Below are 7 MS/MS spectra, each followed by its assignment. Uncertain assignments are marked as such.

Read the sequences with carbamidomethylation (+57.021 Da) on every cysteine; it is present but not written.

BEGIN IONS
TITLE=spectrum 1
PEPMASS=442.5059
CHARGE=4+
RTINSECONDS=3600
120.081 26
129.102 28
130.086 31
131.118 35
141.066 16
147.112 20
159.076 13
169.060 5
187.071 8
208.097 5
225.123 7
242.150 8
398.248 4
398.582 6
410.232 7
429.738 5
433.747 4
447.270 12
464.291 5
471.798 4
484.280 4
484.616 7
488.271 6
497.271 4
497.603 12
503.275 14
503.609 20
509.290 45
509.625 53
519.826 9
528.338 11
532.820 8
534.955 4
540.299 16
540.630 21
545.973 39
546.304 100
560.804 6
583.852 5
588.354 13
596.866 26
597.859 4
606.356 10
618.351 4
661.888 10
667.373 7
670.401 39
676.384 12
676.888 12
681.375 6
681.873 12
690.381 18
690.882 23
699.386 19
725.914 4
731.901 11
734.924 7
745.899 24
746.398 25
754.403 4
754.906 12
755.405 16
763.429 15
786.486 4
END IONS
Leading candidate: LQGEFHLRLRQLEK, 98%
Mods: none | Backbone bonds with an ion: 8 of 13
Assigned peaks:
imm(F)	120.081
y_1-H2O	129.102
y_1-NH3	130.086
y_1	147.112
b_2-NH3	225.123
b_2	242.150
y_9(3+)	398.248
y_9(3+)+i	398.582
y_10(3+)	447.270
y_7(2+)	471.798
y_12(3+)	509.290
y_12(3+)+i	509.625
y_8-NH3(2+)	519.826
y_8(2+)	528.338
y_9-NH3(2+)	588.354
y_9(2+)	596.866
y_10-NH3(2+)	661.888
y_10(2+)	670.401
b_11-NH3(2+)	681.375
y_11-H2O(2+)	725.914
y_11(2+)	734.924
y_12(2+)	763.429
y_6	786.486

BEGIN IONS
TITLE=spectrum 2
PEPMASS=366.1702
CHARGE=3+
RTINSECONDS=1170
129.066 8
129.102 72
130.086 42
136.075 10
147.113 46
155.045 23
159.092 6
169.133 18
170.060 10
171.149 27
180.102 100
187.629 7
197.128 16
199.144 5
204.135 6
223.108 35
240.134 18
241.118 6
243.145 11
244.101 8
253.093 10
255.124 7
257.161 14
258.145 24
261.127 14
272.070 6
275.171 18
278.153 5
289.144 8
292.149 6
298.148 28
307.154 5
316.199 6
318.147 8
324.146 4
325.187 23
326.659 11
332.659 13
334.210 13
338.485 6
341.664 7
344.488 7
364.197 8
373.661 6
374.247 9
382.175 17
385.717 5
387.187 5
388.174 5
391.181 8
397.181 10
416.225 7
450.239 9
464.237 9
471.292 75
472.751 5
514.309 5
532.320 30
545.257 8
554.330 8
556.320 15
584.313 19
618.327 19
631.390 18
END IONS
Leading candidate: no reliable match

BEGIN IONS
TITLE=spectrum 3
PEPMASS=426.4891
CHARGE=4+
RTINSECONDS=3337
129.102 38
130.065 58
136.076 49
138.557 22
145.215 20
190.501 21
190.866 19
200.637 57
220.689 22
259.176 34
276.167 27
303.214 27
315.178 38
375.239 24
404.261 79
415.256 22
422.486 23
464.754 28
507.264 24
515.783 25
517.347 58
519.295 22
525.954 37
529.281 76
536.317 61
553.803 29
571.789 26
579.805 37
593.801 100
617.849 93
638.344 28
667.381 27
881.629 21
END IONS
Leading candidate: ARSLADRWTELTRK, 90%
Mods: none | Backbone bonds with an ion: 6 of 13
Assigned peaks:
y_1-H2O	129.102
y_4(2+)	259.176
y_2	303.214
b_3	315.178
y_3	404.261
y_4	517.347
b_9(2+)	529.281
b_10(2+)	593.801
y_10(2+)	638.344

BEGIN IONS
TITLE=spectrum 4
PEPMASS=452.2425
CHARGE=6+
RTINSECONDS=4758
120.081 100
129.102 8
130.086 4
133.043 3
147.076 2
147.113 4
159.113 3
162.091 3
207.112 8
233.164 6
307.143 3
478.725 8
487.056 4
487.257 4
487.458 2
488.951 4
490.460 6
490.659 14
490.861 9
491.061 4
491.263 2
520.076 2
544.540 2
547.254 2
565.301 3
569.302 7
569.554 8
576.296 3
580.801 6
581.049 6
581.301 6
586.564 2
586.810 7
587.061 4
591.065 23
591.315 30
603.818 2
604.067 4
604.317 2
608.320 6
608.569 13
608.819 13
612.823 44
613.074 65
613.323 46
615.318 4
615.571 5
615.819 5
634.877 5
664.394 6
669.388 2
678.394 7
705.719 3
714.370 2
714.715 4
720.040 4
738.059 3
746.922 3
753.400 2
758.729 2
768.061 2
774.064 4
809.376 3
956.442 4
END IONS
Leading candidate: IFSSVTRQLRLINSHFQRSMCK, 90%
Mods: only the fixed ones | Backbone bonds with an ion: 5 of 21
Assigned peaks:
imm(F)	120.081
y_1-H2O	129.102
y_1-NH3	130.086
imm(C(cam))	133.043
y_1	147.113
a_2	233.164
y_2	307.143
y_7(2+)	478.725
y_8(2+)	547.254
y_6	809.376
y_7	956.442

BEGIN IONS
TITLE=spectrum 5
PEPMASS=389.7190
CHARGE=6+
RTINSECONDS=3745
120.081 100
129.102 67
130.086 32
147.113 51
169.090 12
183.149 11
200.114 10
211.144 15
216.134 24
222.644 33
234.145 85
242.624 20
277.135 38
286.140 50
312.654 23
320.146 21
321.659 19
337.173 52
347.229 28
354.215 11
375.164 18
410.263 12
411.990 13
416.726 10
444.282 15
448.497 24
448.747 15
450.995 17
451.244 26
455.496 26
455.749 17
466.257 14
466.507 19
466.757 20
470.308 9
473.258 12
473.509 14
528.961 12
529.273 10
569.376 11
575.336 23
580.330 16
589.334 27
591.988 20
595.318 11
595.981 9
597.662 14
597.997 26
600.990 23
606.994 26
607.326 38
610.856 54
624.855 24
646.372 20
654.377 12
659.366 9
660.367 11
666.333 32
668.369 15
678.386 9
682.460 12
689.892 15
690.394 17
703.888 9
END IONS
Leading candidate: unidentified

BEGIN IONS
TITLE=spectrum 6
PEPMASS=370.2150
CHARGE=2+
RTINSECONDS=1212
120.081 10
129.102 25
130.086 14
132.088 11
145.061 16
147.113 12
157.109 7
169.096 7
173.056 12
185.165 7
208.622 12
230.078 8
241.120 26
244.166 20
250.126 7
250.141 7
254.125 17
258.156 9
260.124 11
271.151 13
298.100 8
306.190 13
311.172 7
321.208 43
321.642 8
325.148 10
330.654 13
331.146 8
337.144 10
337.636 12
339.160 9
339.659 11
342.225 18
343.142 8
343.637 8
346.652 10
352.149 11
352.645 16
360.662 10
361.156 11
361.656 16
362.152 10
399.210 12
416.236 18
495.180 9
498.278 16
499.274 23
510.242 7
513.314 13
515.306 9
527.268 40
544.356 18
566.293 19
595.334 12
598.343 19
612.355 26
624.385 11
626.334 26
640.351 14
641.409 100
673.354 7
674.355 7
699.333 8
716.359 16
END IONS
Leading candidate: RNAGPPK, 75%; else another sequence or form, 25%
Assigned peaks:
y_1-H2O	129.102
y_1-NH3	130.086
y_1	147.113
y_2	244.166
b_2-NH3	254.125
b_2	271.151
b_4	399.210
y_6-NH3	566.293

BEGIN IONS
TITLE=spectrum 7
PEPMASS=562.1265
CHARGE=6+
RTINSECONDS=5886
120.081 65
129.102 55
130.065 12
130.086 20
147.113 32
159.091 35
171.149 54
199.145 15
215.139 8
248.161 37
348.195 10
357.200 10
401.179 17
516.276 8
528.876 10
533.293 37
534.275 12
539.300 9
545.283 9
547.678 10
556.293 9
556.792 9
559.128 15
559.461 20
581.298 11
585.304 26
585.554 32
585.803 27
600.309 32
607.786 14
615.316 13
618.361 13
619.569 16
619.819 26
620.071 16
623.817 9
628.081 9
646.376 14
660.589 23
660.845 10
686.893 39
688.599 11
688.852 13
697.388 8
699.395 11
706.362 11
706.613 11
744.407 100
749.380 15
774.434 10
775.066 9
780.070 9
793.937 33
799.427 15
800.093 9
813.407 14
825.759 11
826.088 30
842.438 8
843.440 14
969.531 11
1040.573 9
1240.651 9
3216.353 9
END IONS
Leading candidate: not identified

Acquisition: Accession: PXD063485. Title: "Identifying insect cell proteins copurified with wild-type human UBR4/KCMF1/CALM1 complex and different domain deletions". The analysed material came from Trichoplusia ni. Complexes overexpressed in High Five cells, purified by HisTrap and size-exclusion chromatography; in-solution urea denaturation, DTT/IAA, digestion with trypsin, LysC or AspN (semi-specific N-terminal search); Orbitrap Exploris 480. Conditions of this sample: strain: High Five cells; material: purified recombinant human UBR4/KCMF1/CALM1 complex with copurified insect proteins; extract: HisTrap affinity and size-exclusion purification. The protein sample was treated with trypsin for digestion. For these measurements the instrument was Orbitrap Exploris 480 and fragmentation was done by HCD.